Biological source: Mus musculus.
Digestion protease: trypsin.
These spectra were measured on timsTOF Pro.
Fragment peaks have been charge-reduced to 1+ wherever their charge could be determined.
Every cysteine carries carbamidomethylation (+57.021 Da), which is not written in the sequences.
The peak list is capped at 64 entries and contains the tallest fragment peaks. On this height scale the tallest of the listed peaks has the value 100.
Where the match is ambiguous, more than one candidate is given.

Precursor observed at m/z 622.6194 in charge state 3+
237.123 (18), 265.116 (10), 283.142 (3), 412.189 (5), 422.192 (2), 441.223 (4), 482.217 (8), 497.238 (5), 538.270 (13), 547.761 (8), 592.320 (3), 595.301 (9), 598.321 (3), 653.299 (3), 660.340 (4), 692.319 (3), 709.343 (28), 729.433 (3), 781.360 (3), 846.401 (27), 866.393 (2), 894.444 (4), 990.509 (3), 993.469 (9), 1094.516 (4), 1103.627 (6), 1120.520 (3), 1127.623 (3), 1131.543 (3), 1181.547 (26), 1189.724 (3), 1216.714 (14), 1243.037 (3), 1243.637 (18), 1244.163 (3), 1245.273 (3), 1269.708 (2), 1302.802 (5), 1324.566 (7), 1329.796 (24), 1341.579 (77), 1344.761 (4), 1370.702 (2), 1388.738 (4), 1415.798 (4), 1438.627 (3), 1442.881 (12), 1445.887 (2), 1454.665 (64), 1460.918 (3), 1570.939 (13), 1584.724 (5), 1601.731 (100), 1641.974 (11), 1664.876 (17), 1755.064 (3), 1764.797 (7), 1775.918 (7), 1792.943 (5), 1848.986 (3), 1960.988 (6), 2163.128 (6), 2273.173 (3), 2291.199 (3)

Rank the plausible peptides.
TYFLCSTFHNLFCR (confidence 99%)

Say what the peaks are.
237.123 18 a2+
265.116 10 b2+
283.142 3 unassigned
412.189 5 b3+
422.192 2 unassigned
441.223 4 unassigned
482.217 8 y3+
497.238 5 y7++
538.270 13 unassigned
547.761 8 y8++
592.320 3 unassigned
595.301 9 y4+
598.321 3 unassigned
653.299 3 unassigned
660.340 4 unassigned
692.319 3 y5-NH3+
709.343 28 y5+
729.433 3 unassigned
781.360 3 unassigned
846.401 27 y6+
866.393 2 unassigned
894.444 4 unassigned
990.509 3 unassigned
993.469 9 y7+
1094.516 4 y8+
1103.627 6 unassigned
1120.520 3 unassigned
1127.623 3 unassigned
1131.543 3 unassigned
1181.547 26 y9+
1189.724 3 unassigned
1216.714 14 unassigned
1243.037 3 unassigned
1243.637 18 unassigned
1244.163 3 unassigned
1245.273 3 unassigned
1269.708 2 unassigned
1302.802 5 unassigned
1324.566 7 unassigned
1329.796 24 unassigned
1341.579 77 y10+
1344.761 4 unassigned
1370.702 2 unassigned
1388.738 4 unassigned
1415.798 4 unassigned
1438.627 3 unassigned
1442.881 12 unassigned
1445.887 2 unassigned
1454.665 64 y11+
1460.918 3 unassigned
1570.939 13 unassigned
1584.724 5 unassigned
1601.731 100 y12+
1641.974 11 unassigned
1664.876 17 unassigned
1755.064 3 unassigned
1764.797 7 y13+
1775.918 7 unassigned
1792.943 5 unassigned
1848.986 3 unassigned
1960.988 6 unassigned
2163.128 6 unassigned
2273.173 3 unassigned
2291.199 3 unassigned